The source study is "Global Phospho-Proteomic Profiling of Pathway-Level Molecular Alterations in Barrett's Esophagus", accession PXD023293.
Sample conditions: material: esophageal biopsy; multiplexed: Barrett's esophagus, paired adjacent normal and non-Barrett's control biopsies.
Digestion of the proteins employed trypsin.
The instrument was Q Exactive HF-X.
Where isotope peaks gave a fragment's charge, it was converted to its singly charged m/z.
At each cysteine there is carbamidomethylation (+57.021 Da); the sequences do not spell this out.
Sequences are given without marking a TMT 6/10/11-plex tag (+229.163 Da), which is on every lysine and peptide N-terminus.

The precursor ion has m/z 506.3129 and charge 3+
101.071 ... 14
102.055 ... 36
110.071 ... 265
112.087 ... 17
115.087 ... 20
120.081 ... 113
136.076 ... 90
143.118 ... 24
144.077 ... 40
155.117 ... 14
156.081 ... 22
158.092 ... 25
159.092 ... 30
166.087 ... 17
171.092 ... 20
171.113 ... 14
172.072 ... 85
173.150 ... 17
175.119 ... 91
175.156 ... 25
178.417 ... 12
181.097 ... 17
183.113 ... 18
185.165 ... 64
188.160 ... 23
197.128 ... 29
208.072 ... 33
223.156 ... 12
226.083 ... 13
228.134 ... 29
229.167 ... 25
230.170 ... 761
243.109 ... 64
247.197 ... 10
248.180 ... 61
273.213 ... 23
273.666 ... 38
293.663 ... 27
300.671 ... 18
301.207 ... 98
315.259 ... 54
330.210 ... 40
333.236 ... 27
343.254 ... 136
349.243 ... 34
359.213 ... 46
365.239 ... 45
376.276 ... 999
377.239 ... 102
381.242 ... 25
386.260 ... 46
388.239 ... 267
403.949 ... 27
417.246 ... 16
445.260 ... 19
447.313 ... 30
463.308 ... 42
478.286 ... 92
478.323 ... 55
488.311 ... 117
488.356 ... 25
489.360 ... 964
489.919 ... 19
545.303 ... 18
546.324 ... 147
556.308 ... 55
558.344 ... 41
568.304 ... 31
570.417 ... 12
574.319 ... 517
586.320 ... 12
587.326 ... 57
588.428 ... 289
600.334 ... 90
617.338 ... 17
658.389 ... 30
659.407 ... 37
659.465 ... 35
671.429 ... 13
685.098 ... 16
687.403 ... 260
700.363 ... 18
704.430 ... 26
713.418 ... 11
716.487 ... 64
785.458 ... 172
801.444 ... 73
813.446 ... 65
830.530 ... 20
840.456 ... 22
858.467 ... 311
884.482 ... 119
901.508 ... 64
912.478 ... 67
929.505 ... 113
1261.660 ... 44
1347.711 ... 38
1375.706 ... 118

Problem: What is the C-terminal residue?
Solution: Lysine [K].

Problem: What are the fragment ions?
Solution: int. AV-CO at 143.118, int. NG-CO at 144.077, immonium W at 159.092, int. AV at 171.113, int. NG at 172.072, int. IN at 228.134, intact tag at 230.170, int. NGA at 243.109, a1 at 273.213, b1 at 301.207, y1 at 376.276, y8³⁺ at 377.239, b2 at 388.239, y2 at 489.360, a3 at 546.324, b3-H2O at 556.308, y3-H2O at 570.417, b3 at 574.319, y3 at 588.428, a4 at 659.407, y4 at 659.465, b4 at 687.403, y5 at 716.487, b5 at 801.444, y6 at 830.530, b6-H2O at 840.456, b6 at 858.467, a7 at 901.508, b7-NH3 at 912.478, b7 at 929.505

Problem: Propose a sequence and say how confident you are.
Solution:
1. ASWINGAVIK - near certain, 99%